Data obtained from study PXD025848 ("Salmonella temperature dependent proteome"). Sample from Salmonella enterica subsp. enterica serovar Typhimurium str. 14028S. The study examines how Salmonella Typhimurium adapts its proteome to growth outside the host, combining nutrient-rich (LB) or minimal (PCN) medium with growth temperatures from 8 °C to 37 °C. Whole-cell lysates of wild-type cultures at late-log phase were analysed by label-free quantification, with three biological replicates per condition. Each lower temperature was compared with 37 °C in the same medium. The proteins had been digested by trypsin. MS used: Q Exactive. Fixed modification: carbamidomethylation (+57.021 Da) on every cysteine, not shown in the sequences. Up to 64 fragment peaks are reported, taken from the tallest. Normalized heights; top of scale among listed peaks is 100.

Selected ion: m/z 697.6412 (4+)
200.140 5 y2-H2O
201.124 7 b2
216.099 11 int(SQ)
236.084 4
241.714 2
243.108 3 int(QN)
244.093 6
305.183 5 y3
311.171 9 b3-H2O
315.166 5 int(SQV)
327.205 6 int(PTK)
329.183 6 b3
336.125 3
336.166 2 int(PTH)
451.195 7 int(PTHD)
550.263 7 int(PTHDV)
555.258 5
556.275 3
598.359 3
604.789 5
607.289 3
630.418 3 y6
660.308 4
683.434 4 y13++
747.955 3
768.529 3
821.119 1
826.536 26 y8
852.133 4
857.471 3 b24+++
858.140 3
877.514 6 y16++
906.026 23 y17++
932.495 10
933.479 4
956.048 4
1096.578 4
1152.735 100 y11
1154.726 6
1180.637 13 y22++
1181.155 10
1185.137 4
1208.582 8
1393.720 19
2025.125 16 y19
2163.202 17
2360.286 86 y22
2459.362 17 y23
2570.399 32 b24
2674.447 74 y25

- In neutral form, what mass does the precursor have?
  Subtract 1.00728 from the m/z and multiply the result by 4: 2786.536 Da.

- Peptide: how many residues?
  26 residues in total.

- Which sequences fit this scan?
  ISQVPTHDVGPYQNVPTKPVVILSAK
Probability correct: 0.99

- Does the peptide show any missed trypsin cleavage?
  None.

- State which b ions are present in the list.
  b2, b3 and b24.

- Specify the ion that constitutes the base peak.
  mz=1152.735; ion=y11; description=the last 11 residues (PTKPVVILSAK), charge 1+